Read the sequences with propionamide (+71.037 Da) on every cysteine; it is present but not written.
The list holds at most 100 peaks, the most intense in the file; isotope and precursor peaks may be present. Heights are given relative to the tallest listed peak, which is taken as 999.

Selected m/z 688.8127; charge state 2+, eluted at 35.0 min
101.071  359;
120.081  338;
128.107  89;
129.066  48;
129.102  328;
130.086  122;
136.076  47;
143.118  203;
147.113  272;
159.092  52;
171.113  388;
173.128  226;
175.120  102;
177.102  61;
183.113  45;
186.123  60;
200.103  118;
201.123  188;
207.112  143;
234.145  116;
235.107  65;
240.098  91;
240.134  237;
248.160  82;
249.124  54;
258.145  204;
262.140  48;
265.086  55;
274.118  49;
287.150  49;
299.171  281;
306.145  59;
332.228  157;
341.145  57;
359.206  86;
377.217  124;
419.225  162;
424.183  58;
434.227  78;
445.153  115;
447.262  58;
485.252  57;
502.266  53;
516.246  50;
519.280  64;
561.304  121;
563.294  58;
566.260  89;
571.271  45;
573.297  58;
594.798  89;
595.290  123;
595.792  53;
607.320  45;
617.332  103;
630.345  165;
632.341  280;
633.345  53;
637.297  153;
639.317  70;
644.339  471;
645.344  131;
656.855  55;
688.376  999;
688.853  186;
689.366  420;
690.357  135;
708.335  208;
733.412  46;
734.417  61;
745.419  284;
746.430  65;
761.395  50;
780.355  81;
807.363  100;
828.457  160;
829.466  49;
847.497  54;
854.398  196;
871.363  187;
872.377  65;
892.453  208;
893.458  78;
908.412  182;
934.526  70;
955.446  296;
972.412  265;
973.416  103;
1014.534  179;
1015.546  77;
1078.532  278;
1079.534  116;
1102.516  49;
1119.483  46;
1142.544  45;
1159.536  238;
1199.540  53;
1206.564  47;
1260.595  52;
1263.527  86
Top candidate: IGSFTM[Dioxidation]AAM[Oxidation]GQSK (90%)
PTMs: dioxidation on M6 and oxidation on M9 | Calculated monoisotopic mass: 1375.6112 Da | Mass error: -0.2 ppm | Explained intensity: 36% | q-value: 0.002 | Residues whose order the peaks leave open: G10-Q11
Assignments:
y1: 147.113
y2: 234.145
y4: 419.225
y5: 566.260
y6: 637.297
y7: 708.335
y8: 871.363
y9: 972.412
y10: 1119.483
y12: 1263.527
b2: 171.113
b3: 258.145
y1-H2O: 129.102
y1-NH3: 130.086
y5-CH4SO: 502.266
y6-CH4SO: 573.297
y7-CH4SO: 644.339
y8-CH4SO: 807.363
y9-CH4SO: 908.412
y12-CH4SO: 1199.540
b3-H2O: 240.134
a2: 143.118
immonium Q: 101.071
immonium F: 120.081
y7-CH4SO 13C: 645.344
y9 13C: 973.416

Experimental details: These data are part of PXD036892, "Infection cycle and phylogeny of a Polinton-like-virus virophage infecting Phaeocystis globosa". Digestion was done with trypsin. Fragmentation = HCD.